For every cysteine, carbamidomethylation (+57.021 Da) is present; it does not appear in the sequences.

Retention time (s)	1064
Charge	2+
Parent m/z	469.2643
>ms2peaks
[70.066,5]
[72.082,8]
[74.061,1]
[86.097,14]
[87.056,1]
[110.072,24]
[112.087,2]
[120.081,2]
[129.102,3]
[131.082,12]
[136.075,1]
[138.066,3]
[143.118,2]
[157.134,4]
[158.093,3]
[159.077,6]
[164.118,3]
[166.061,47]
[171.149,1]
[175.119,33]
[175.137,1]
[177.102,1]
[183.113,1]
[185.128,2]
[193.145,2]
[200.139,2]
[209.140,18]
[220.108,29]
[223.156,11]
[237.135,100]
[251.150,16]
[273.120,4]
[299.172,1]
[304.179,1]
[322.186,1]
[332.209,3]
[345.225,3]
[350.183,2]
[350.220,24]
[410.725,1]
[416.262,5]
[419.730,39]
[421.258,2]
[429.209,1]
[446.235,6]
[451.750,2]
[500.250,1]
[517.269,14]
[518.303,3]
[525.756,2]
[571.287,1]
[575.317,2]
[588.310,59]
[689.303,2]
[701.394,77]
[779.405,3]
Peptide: VHLAAGVDR
Posterior probability: 99%
Elemental formula: C40H68N14O12
Calculated monoisotopic mass: 936.5141 Da
Precursor mass error: -0.1 ppm
Share of listed intensity explained: 76%
Bond coverage: 6 of 8
Protein match: NAD(P)-binding domain-containing protein (FRAAL4276, Q0RHV5)
Position in protein: 166-174
Protein's organism: Frankia alni
Neutral mass: 936.514 Da
Interpreted peaks: V immonium at 72.082, L/I immonium at 86.097, H immonium at 110.072, R-NH3 immonium at 112.087, int LA-CO at 157.134, y(1)-NH3 at 158.093, y(1) at 175.119, int LA at 185.128, a(2) at 209.140, int HL-CO at 223.156, b(2) at 237.135, int HL at 251.150, y(2)-NH3 at 273.120, int AAGV at 299.172, int HLA at 322.186, b(3)-H2O at 332.209, b(3) at 350.220, y(8)-H2O++ at 410.725, y(8)++ at 419.730, b(4) at 421.258, y(4)-NH3 at 429.209, y(4) at 446.235, y(5)-NH3 at 500.250, y(5) at 517.269, y(6)-NH3 at 571.287, y(6) at 588.310, y(7) at 701.394

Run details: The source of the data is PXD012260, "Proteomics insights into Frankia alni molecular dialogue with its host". Sample: Frankia alni ACN14a. Sample conditions: strain: ACN14a. Protease: trypsin. The instrument in this experiment was Q Exactive.